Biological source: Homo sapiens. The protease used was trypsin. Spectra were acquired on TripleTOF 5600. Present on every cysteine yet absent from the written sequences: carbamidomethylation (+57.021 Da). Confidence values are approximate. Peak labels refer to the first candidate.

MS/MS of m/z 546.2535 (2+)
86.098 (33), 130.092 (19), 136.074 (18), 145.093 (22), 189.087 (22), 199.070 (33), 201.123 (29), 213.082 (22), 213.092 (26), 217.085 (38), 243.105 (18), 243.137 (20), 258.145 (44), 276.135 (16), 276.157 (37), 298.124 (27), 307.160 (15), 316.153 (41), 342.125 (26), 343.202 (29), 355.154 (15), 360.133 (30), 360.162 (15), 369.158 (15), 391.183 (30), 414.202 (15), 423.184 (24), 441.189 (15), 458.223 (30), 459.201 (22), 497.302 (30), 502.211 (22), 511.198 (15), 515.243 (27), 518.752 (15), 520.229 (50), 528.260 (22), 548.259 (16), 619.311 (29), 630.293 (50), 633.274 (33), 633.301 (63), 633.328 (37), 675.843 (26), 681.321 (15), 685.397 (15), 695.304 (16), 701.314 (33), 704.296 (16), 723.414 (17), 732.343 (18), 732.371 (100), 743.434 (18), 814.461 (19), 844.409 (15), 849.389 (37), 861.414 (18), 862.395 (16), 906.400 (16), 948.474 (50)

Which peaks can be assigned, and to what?
y6 at 732.371, y5 at 633.301, y4 at 520.229, y2-H2O at 258.145, y2 at 276.157, imm L/I at 86.098, b3 at 360.133, y3 at 391.183, b3-H2O at 342.125, b4 at 459.201, b2-H2O at 213.082, y4-H2O at 502.211, y7 at 861.414, b4-H2O at 441.189, y7-NH3 at 844.409

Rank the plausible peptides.
- (ac)-TSEVIEDEK 99%

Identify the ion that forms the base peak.
The peak at m/z 732.371 is the ion y6, which here means the last 6 residues (VIEDEK), charge 1+.

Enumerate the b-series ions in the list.
b3 and b4.

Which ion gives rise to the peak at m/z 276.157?
m/z 276.157 is assigned as y2, that is, the last 2 residues (EK), charge 1+.

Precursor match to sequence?
Error in ppm: -9.7 (calculated m/z 546.2588).